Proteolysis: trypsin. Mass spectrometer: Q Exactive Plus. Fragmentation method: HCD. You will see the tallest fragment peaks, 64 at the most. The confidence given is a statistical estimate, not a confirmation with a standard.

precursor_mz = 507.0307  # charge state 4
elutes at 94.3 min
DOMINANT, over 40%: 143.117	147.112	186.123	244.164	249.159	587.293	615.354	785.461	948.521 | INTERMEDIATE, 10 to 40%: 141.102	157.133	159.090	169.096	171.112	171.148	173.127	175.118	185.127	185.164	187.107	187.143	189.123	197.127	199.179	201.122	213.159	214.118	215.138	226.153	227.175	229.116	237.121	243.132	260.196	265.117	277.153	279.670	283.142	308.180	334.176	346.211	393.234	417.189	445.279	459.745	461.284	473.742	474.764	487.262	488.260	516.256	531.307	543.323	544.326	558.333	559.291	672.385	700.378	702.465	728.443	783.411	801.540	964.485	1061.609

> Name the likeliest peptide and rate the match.
RMEVALTYIYGIGPARSK, probability 99%

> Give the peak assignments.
[(147.112, "y_1"), (461.284, "y_4"), (558.333, "y_5"), (279.670, "y_5²⁺"), (615.354, "y_6"), (308.180, "y_6²⁺"), (728.443, "y_7"), (785.461, "y_8"), (393.234, "y_8²⁺"), (948.521, "y_9"), (474.764, "y_9²⁺"), (1061.609, "y_10"), (531.307, "y_10²⁺"), (417.189, "b_3"), (516.256, "b_4"), (587.293, "b_5"), (700.378, "b_6"), (964.485, "b_8"), (783.411, "b_7-H2O"), (473.742, "b_8-H2O²⁺"), (488.260, "a_4"), (672.385, "a_6"), (141.102, "internal-PA-CO"), (143.117, "internal-VA-CO"), (157.133, "internal-AL-CO"), (169.096, "internal-PA"), (171.112, "internal-VA"), (185.127, "internal-AL"), (187.143, "internal-LT-CO"), (197.127, "internal-LT-H2O"), (201.122, "internal-EV-CO"), (215.138, "internal-LT"), (229.116, "internal-EV"), (237.121, "internal-TY-CO"), (249.159, "internal-YI-CO"), (265.117, "internal-TY"), (277.153, "internal-YI"), (334.176, "internal-IYG")]

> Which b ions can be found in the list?
b3, b4, b5, b6 and b8.

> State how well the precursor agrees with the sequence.
Theoretical m/z 507.0292; mass error +2.9 ppm.

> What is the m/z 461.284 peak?
m/z: 461.284 | Ion: y_4 | Description: the last 4 residues (ARSK), charge 1+